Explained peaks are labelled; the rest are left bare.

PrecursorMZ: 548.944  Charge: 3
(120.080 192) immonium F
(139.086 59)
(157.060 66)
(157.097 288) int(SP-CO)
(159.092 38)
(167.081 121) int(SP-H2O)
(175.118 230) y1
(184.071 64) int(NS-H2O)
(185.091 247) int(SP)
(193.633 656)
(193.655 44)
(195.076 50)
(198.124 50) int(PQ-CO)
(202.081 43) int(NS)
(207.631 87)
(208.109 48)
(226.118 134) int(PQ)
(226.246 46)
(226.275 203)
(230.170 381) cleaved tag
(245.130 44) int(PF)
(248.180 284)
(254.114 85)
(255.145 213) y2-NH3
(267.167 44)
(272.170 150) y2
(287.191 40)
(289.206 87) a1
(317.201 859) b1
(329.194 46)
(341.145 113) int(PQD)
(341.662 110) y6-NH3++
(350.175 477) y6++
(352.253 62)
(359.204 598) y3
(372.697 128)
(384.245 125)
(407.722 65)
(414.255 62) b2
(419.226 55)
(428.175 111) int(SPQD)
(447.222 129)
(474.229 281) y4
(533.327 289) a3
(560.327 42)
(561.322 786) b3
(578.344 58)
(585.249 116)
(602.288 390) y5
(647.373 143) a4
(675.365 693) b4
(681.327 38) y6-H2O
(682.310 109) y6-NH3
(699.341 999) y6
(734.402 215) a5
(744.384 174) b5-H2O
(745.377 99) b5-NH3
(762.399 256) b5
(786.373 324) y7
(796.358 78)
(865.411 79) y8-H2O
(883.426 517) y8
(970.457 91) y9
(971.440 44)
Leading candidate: [TMT6plex]-SPFNSPSPQDSPR [confident, 99%]
Modified residues: a TMT 6/10/11-plex tag on the N-terminus; Elemental formula: C68[13C]4H110N19[15N]O24; Explained intensity: 79%; Bond coverage: 12 of 12; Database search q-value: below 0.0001; Source protein: Nuclear factor 1 C-type (NFIC, P08651); Protein's organism: Homo sapiens; Stretches of unproven order: none

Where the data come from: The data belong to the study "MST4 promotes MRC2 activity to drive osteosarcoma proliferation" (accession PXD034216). Organism(s): Homo sapiens. Conditions of this sample: strain: SaOS-2; material: osteosarcoma cells; tmt mix: MST4 overexpression and empty vector control, three replicates each. Digestion of the proteins employed trypsin. Instrument and fragmentation method: Orbitrap Fusion, HCD.